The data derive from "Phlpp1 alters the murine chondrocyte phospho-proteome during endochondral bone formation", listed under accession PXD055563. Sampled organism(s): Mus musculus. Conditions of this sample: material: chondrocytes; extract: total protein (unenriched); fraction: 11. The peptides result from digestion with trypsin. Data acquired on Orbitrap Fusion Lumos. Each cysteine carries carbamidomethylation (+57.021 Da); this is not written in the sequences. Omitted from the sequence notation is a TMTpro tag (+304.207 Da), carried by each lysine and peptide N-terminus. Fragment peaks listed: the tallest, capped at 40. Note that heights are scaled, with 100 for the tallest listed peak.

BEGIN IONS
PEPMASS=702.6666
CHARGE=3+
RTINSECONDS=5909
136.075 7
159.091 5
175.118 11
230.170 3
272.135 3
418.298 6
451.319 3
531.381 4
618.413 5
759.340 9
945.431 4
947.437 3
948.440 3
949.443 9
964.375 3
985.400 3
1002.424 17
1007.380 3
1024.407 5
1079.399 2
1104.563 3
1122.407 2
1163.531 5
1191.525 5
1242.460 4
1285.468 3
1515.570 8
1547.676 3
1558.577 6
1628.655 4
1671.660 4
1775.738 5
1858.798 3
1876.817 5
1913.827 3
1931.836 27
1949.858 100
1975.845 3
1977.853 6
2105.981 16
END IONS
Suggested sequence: LISWYDNEYGYSNR + a sodium ion in place of a proton (+21.982 Da) (site open)
Reliability: toss-up
Peak identities: imm. Y at 136.08; imm. W at 159.09; y1 at 175.12; y2-NH3 at 272.14; b1 at 418.30; b2 at 531.38; b3 at 618.41; y6 at 759.34; y8-NH3 at 985.40; y8 at 1002.42; b6 at 1104.56; y9-NH3 at 1122.41; y10-NH3 at 1285.47; y12-NH3 at 1558.58; y13-NH3 at 1671.66; precursor at 2105.98